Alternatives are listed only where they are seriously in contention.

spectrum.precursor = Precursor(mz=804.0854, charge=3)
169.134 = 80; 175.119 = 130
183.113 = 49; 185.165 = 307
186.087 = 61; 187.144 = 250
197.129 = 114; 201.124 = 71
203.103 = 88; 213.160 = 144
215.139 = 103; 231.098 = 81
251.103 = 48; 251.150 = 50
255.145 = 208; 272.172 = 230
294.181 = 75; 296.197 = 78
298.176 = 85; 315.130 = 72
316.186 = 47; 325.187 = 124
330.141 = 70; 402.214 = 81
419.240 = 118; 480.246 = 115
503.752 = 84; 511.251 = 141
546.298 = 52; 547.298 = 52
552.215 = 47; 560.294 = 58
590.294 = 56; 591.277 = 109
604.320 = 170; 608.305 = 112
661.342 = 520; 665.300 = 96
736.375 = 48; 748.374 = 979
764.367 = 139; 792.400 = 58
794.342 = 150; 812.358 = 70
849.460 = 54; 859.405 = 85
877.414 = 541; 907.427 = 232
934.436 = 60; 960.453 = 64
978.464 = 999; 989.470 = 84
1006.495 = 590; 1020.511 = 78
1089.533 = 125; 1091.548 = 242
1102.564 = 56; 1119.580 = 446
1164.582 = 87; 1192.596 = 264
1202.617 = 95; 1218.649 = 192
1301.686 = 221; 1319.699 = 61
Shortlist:
  VLDNGQHLELVTITESGGQFPR	almost certain
Calculated mass: 2409.2288 Da; Mass error: +2.3 ppm; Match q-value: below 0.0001; Taxon: Staphylococcus aureus
Explained peaks:
ion	m/z
y1	175.119
y2	272.172
y3	419.240
y4	547.298
y5	604.320
y6	661.342
y7	748.374
y8	877.414
y9	978.464
y10	1091.548
y11	1192.596
b2	213.160
b7	764.367
b9	1006.495
b9++	503.752
b10	1119.580
b10++	560.294
b11	1218.649
b12	1319.699
y2-NH3	255.145
y3-NH3	402.214
y8-H2O	859.405
y9-H2O	960.453
b9-NH3	989.470
b12-H2O	1301.686
a2	185.165
a7	736.375
internal VT-H2O	183.113
internal GQ	186.087
internal TI-CO	187.144
internal TI-H2O	197.129
internal VT	201.124
internal TE-CO	203.103
internal TI	215.139
internal TE	231.098
internal HL	251.150
internal TIT-H2O	298.176
internal TIT	316.186
internal SGGQ	330.141

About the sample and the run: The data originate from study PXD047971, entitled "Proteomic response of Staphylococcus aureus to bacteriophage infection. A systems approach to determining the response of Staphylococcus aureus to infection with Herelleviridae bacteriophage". Species: Staphylococcus aureus. Conditions of this sample: strain: SA191REV (sequence type 239); material: cells; medium: LB. The proteins had been digested by trypsin. The spectra were recorded on Q Exactive HF.